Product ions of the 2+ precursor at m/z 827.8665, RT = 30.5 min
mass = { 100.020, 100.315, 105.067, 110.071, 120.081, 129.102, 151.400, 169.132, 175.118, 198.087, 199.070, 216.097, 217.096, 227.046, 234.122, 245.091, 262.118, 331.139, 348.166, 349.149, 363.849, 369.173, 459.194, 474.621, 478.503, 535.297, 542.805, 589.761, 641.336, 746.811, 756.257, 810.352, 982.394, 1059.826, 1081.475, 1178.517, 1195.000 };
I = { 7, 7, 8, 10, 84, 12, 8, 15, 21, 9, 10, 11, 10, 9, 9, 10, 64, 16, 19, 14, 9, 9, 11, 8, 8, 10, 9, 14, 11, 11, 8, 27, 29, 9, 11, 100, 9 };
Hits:
  FNSQPVGDC[Carbamidomethyl]DFNVR [almost certain]
Mods: carbamidomethylation on C9 | Calculated mass: 1653.7206 Da | Matched intensity: 69% | Protein's organism: Homo sapiens | Neutral mass: 1653.718 Da | Residues the ladder does not order: F1-N2, G7-D8, C9-D10, F11-V13
Peak labels:
120.081  Imm-F
175.118  y1
198.087  SQ-H2O internal
216.097  SQ internal
234.122  a2
245.091  b2-NH3
262.118  b2
331.139  b3-H2O
349.149  b3
369.173  PVGD internal
459.194  b4-H2O
535.297  y4
589.761  y10^2+
810.352  y6
982.394  y8
1081.475  y9
1178.517  y10

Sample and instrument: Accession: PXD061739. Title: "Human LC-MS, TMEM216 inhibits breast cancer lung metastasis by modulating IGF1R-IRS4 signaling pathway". Sample origin: Homo sapiens. Sample conditions: strain: 293FT; material: cells; genotype: Flag-TMEM216 expression; treatment: Flag pull-down, bait TMEM216; extract: anti-Flag affinity eluate, SDS-PAGE gel band. For digestion, trypsin was used. Fragment spectra were generated by HCD and measured on Q Exactive.